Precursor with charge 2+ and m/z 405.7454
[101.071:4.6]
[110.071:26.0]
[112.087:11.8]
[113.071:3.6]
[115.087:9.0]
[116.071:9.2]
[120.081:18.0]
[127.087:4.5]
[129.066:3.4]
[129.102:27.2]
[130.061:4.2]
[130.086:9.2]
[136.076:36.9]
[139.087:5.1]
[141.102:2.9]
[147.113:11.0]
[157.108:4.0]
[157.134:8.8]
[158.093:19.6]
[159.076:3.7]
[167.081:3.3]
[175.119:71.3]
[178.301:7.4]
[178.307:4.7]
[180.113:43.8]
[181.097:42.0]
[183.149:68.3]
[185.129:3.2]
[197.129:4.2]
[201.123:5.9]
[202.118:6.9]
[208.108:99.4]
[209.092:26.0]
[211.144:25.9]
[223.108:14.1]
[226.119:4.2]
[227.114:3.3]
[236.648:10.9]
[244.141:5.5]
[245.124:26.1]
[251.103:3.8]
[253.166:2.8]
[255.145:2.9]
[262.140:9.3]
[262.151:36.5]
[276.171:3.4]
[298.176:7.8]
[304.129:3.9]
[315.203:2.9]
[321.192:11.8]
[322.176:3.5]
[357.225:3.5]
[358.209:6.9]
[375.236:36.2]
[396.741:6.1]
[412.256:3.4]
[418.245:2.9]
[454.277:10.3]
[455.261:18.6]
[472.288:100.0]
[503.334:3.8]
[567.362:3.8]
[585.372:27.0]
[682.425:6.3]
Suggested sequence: QPIPISR (confidence 99%)
Theoretical neutral mass: 809.4759 Da
Bonds covered: 6 of 6
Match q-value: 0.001
Precursor neutral mass: 809.476 Da
Order taken from the database: none
Peak annotations: 101.071 a1, 112.087 imm. R-NH3, 157.108 y1-H2O, 158.093 y1-NH3, 175.119 y1, 183.149 internal PI-CO, 201.123 internal IS, 208.108 b2-H2O, 209.092 b2-NH3, 211.144 internal PI, 226.119 b2, 236.648 y4++, 244.141 y2-H2O, 245.124 y2-NH3, 262.151 y2, 298.176 internal PIS, 321.192 b3-H2O, 322.176 b3-NH3, 357.225 y3-H2O, 358.209 y3-NH3, 375.236 y3, 396.741 precursor-H2O++, 418.245 b4-H2O, 454.277 y4-H2O, 455.261 y4-NH3, 472.288 y4, 567.362 y5-H2O, 585.372 y5, 682.425 y6

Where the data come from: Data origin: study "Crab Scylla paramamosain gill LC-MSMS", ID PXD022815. Sample from Scylla paramamosain. Label-free proteomics of mud crab gills to study responses to low (5 ppt) and high (33 ppt) salinity compared with 25 ppt control, after 6 hours and 10 days of exposure. Three individuals per group were sampled. Protein cleavage by trypsin. Precursors were fragmented using HCD; instrument: Orbitrap Fusion Lumos.